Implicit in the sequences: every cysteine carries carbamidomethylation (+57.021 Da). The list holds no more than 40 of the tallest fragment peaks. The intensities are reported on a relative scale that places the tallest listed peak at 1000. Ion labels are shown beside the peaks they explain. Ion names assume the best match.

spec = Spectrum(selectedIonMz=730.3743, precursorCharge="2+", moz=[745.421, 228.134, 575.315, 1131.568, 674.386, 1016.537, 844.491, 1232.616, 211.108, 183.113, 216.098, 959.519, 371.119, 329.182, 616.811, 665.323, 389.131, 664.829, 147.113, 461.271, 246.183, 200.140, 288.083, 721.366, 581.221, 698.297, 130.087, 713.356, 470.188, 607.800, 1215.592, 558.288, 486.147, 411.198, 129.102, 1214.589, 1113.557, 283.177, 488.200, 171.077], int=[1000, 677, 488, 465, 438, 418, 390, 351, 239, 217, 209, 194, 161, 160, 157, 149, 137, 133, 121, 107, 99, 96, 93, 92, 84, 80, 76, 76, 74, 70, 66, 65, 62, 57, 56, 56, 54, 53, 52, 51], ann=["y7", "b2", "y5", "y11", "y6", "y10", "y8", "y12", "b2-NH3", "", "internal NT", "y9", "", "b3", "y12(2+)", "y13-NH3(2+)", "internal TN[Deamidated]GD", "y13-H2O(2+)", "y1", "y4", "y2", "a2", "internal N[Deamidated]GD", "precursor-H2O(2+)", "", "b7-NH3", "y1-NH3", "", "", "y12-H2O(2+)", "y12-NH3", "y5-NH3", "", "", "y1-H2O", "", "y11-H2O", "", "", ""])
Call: LNTN[Deamidated]GDVAVNNTVK - almost certain
Elemental formula: C60H102N18O24
Calculated monoisotopic mass: 1458.7314 Da
Mass error: +1.8 ppm
Explained intensity: 88%
Cleavages seen: 11 of 13
Protein: Gram-negative porin family protein (C7S16_4440, A0AAW9CL64)
Residues: 149-162
Organism: Burkholderia thailandensis
Neutral mass: 1458.734 Da

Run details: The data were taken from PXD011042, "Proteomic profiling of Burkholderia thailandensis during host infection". Species listed for the study: Homo sapiens and Burkholderia thailandensis. Click reaction with biotin-alkyne and streptavidin enrichment; short SDS-PAGE lane cut into 10 bands, in-gel trypsin digestion; nanoLC C18 coupled to Q Exactive, data-dependent top-15, label-free spectral counting. Cleavage enzyme: trypsin. MS/MS acquired on Q Exactive.